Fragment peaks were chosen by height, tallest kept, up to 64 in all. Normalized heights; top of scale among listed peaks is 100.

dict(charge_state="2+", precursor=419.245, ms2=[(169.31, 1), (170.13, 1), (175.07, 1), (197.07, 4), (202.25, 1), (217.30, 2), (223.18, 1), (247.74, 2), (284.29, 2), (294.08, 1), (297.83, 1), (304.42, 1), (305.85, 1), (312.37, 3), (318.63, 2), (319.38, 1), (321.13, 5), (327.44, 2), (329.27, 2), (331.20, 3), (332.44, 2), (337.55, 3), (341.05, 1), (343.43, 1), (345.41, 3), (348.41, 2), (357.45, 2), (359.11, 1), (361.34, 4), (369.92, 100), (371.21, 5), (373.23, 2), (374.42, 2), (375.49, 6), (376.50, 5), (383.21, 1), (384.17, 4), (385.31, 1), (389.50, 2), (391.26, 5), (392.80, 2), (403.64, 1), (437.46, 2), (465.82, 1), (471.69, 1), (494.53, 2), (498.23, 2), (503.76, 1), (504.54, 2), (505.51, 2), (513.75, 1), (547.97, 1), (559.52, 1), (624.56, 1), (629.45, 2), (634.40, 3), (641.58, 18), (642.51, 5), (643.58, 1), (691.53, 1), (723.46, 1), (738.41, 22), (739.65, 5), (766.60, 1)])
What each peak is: 374.42 y3; 641.58 y5; 738.41 y6; 369.92 y6^2+; 197.07 b2; 642.51 y5 iso1
Assignment: VPK[Acetyl]PVQQ
Match confidence: 80%
Runners-up: another sequence or form (confidence 20%)
Measured neutral mass: 836.475 Da

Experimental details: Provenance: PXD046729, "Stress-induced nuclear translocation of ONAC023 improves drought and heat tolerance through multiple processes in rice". Organism of origin: Oryza sativa. The spectra were recorded on LTQ Orbitrap Velos. Expect fragment mass errors of up to 0.5 m/z.